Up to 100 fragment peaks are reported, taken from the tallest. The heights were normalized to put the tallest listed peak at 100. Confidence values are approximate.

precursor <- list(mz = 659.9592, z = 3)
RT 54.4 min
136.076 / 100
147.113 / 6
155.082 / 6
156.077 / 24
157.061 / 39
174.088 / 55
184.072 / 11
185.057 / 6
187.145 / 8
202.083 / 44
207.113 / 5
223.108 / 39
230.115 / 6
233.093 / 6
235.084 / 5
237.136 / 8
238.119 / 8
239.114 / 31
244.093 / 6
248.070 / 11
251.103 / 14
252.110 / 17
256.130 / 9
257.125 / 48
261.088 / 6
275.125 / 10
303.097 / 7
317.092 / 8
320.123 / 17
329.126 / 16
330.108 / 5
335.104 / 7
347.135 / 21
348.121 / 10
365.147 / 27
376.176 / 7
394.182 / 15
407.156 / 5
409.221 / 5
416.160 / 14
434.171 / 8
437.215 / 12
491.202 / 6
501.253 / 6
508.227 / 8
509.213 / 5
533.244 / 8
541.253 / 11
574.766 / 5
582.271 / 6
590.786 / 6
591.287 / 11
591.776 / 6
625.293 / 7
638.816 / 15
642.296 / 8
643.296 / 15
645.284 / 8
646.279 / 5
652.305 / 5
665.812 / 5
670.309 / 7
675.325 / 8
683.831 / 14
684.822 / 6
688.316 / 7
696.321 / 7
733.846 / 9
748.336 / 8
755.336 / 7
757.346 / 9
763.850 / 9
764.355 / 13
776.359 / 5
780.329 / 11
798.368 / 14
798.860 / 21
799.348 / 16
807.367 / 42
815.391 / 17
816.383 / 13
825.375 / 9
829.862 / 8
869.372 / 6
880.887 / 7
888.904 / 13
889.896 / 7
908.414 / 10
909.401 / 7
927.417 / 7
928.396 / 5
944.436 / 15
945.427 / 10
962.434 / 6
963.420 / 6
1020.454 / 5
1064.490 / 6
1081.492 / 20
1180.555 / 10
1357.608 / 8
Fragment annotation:
y2	257.125
y3	394.182
y4	508.227
y5	645.284
y7	815.391
y8	944.436
y9	1081.492
y9^2	541.253
y10	1180.555
y10^2	590.786
y12^2	683.831
y13^2	763.850
y14^2	807.367
y15^2	888.904
b2	202.083
b3	365.147
y2-H2O	239.114
y3-H2O	376.176
y4-NH3	491.202
y7-NH3	798.368
y8-NH3	927.417
y10-NH3^2	582.271
y12-NH3^2	675.325
y13-NH3^2	755.336
y14-NH3^2	798.860
b2-H2O	184.072
b2-NH3	185.057
b3-H2O	347.135
b3-NH3	348.121
b4-H2O	434.171
b9-NH3^2	509.213
a2	174.088
SY-CO internal	223.108
SY-H2O internal	233.093
VH internal	237.136
SC[Carbamidomethyl] internal	248.070
SY internal	251.103
HN internal	252.110
HH internal	275.125
SC[Carbamidomethyl]S-H2O internal	317.092
SC[Carbamidomethyl]S internal	335.104
HEGL internal	437.215
imm. Y	136.076
y13^2+i	764.355
Likeliest peptide: NSYSC[Carbamidomethyl]SVVHEGLHNHHT
Certainty: 99%
Not ruled out: none found
PTMs: carbamidomethylation on C5
Molecular formula: C82H120N28O28S
Monoisotopic mass: 1976.8548 Da
Precursor mass error: +0.5 ppm
Bonds covered: 12 of 16
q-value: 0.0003
Order taken from the database: N1-S2, S6-V7, G11-L12, H16-T17

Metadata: The digesting enzyme was trypsin. The fragmentation method was HCD, and the measurements were made on Q Exactive HF.